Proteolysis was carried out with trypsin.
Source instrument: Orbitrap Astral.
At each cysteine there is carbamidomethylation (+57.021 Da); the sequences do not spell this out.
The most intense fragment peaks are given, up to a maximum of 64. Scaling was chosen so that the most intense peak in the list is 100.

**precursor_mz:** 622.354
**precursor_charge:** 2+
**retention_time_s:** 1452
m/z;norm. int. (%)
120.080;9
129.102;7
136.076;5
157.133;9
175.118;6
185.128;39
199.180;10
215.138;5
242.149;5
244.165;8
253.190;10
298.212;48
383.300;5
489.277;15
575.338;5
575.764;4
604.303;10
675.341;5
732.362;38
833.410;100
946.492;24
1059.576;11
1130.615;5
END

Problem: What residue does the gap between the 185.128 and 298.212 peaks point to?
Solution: Gap of 113.084 observed, consistent with residue mass 113.084 for leucine or isoleucine (L/I).

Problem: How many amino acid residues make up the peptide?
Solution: 13 residues in total.

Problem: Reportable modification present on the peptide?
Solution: None to report.

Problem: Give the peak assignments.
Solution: y1 +R (175.12), y5 (489.28), y6 +D (604.30), y7 +A (675.34), y8 +G (732.36), y9 +T (833.41), y10 +I (946.49), y11 +L (1059.58), y12 +A (1130.62), b2 +IA (185.13), b3 +L (298.21), a2 (157.13), internal IT (215.14)

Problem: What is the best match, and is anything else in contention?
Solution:
1. IALITGADSGIGR, almost certain, 99%

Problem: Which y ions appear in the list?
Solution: y1, y5, y6, y7, y8, y9, y10, y11 and y12.

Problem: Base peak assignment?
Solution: m/z 833.410, ion y9, the last 9 residues (TGADSGIGR), charge 1+.